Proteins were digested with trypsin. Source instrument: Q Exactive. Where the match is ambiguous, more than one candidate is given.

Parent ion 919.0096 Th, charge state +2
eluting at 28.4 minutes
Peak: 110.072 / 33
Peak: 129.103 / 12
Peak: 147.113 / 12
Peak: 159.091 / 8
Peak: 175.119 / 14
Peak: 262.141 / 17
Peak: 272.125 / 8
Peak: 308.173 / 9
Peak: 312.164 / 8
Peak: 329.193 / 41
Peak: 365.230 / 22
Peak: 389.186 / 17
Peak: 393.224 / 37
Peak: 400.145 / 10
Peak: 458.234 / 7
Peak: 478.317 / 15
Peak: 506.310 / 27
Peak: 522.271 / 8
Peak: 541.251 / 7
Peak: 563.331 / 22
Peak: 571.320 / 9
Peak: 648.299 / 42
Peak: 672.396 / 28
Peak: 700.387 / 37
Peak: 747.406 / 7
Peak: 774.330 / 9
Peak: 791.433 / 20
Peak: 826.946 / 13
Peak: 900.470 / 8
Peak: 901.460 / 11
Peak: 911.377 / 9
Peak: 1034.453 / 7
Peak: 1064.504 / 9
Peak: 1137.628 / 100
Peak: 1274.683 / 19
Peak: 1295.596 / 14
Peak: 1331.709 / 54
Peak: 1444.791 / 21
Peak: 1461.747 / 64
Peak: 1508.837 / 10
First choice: IAAHLGHPVQLEIEPGR
Confidence: 99%
Modified residues: none
Chemical formula: C82H133N25O23
Calculated mass: 1836.0006 Da
Error: +2.2 ppm
Share of listed intensity explained: 66%
Backbone bonds with an ion: 10 of 16
Measured neutral mass: 1836.005 Da
Peak identities:
- imm H, 110.072
- y1+, 175.119
- internal HLG, 308.173
- y3-NH3+, 312.164
- y3+, 329.193
- a4+, 365.230
- b4+, 393.224
- y4+, 458.234
- a5+, 478.317
- b5+, 506.310
- b6+, 563.331
- y5+, 571.320
- a7+, 672.396
- b7+, 700.387
- y14++, 791.433
- y15++, 826.946
- y10+, 1137.628
- y11+, 1274.683
- y12+, 1331.709
- y13+, 1444.791
- b14+, 1508.837